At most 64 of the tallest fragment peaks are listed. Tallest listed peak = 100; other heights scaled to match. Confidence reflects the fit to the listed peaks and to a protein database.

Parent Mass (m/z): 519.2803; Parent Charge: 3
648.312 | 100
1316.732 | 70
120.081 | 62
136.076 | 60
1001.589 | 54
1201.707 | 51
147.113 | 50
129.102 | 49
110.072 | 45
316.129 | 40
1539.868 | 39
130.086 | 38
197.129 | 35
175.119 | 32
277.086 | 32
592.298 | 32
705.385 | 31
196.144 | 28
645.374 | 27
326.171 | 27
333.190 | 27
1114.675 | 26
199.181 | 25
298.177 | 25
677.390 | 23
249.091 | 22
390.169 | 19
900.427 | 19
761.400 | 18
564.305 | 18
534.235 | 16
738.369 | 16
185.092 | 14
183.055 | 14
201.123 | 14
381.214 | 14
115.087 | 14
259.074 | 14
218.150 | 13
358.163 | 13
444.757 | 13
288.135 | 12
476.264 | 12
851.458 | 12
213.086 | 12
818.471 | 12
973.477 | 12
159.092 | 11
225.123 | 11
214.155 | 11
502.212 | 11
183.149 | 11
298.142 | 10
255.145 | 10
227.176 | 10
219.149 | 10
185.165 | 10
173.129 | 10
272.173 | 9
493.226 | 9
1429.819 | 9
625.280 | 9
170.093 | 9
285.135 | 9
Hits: {"LGHFHLLLEDYAK": "confident"}
Share of listed intensity explained: 33%; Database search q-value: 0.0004; Neutral mass: 1554.819 Da; Order taken from the database: L1-H5, E9-D10
Peak labels:
648.312 | 100 <unknown>
1316.732 | 70 <unknown>
120.081 | 62 <immonium F>
136.076 | 60 <immonium Y>
1001.589 | 54 <unknown>
1201.707 | 51 <unknown>
147.113 | 50 <y1>
129.102 | 49 <y1-H2O>
110.072 | 45 <immonium H>
316.129 | 40 <unknown>
1539.868 | 39 <unknown>
130.086 | 38 <y1-NH3>
197.129 | 35 <unknown>
175.119 | 32 <unknown>
277.086 | 32 <unknown>
592.298 | 32 <b5>
705.385 | 31 <b6>
196.144 | 28 <unknown>
645.374 | 27 <unknown>
326.171 | 27 <unknown>
333.190 | 27 <unknown>
1114.675 | 26 <unknown>
199.181 | 25 <unknown>
298.177 | 25 <unknown>
677.390 | 23 <a6>
249.091 | 22 <unknown>
390.169 | 19 <unknown>
900.427 | 19 <unknown>
761.400 | 18 <unknown>
564.305 | 18 <a5>
534.235 | 16 <unknown>
738.369 | 16 <y6>
185.092 | 14 <unknown>
183.055 | 14 <unknown>
201.123 | 14 <y2-NH3>
381.214 | 14 <y3>
115.087 | 14 <unknown>
259.074 | 14 <unknown>
218.150 | 13 <y2>
358.163 | 13 <internal-LED>
444.757 | 13 <unknown>
288.135 | 12 <unknown>
476.264 | 12 <unknown>
851.458 | 12 <y7>
213.086 | 12 <unknown>
818.471 | 12 <b7>
973.477 | 12 <unknown>
159.092 | 11 <unknown>
225.123 | 11 <unknown>
214.155 | 11 <unknown>
502.212 | 11 <unknown>
183.149 | 11 <unknown>
298.142 | 10 <unknown>
255.145 | 10 <unknown>
227.176 | 10 <unknown>
219.149 | 10 <unknown>
185.165 | 10 <unknown>
173.129 | 10 <unknown>
272.173 | 9 <unknown>
493.226 | 9 <unknown>
1429.819 | 9 <unknown>
625.280 | 9 <y5>
170.093 | 9 <unknown>
285.135 | 9 <unknown>

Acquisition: The study covers Spodoptera frugiperda and Trichoplusia ni. The peptides result from digestion with trypsin. Peaks come from MaxQuant's processed lists, in which most multiply charged fragments are given as 1+.